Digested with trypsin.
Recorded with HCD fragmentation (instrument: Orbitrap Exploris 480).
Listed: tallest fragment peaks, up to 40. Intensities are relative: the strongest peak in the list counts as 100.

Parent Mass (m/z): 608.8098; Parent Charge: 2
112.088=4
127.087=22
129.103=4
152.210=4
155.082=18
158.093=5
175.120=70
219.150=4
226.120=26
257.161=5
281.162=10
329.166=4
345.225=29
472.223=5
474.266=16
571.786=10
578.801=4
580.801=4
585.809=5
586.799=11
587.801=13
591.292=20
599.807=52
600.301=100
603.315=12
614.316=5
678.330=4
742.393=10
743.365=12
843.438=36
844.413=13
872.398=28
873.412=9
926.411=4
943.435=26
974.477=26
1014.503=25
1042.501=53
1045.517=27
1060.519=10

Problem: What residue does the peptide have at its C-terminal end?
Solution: R (arginine).

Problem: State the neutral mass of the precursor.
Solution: 1215.605 Da, where the mass equals 2 times (m/z − 1.00728).

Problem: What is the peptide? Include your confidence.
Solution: GPAMTREEAVR
P(correct): 99%
Also possible: none found

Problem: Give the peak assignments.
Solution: 112.088 = imm. R-NH3, 127.087 = a2, 155.082 = b2, 158.093 = y1-NH3, 175.120 = y1, 226.120 = b3, 257.161 = y2-NH3, 345.225 = y3, 472.223 = b9²⁺, 474.266 = y4, 571.786 = y10-NH3²⁺, 599.807 = p-H2O²⁺, 600.301 = p-NH3²⁺, 603.315 = y5, 614.316 = b6, 742.393 = y6-NH3, 743.365 = b7, 843.438 = y7-NH3, 872.398 = b8, 926.411 = b9-NH3, 943.435 = b9, 974.477 = y8-NH3, 1014.503 = a10, 1042.501 = b10, 1045.517 = y9-NH3

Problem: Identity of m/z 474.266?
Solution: The peak at m/z 474.266 comes from y4, that is, the last 4 residues (EAVR), charge 1+.

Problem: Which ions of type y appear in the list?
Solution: y1, y3, y4 and y5.